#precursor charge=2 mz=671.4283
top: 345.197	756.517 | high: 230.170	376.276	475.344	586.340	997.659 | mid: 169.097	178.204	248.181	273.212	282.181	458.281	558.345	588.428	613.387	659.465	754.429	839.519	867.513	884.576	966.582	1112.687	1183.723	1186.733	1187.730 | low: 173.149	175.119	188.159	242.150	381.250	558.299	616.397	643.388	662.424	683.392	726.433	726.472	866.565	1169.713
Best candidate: [TMT6plex]-N[Deamidated]LQPAIVK[TMT6plex]
How sure: secure, 99%
Mods: a TMT 6/10/11-plex tag on the N-terminus, deamidation on N1 and a TMT 6/10/11-plex tag on K8
Chemical formula: C56[13C]8H110N12[15N]2O16
Theoretical neutral mass: 1340.8433 Da
Precursor mass error: -1.0 ppm
Explained intensity: 78%
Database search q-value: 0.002
Peaks accounted for: 345.197 is b1, 756.517 is y5, 997.659 is y7, 230.170 is intact tag, 376.276 is y1, 586.340 is b3, 475.344 is y2, 458.281 is b2, 588.428 is y3, 754.429 is b5, 867.513 is b6, 558.345 is a3, 966.582 is b7, 884.576 is y6, 659.465 is y4, 839.519 is a6, 282.181 is int. PAI, 169.097 is int. PA, 726.433 is a5, 242.150 is int. LQ, 662.424 is p-H2O++, 381.250 is int. PAIV, 683.392 is b4

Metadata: Organism of origin: Mus musculus. Experimental condition: run type: fraction series; material: liver; genotype: Hlcs floxed; time: 24 h fasted; tmt mix: eGFP-injected control and iCre-injected Hlcs liver knockout; fraction: 5. Peptides were produced with trypsin as the protease. Note that the data were acquired on Orbitrap Fusion Lumos with HCD fragmentation.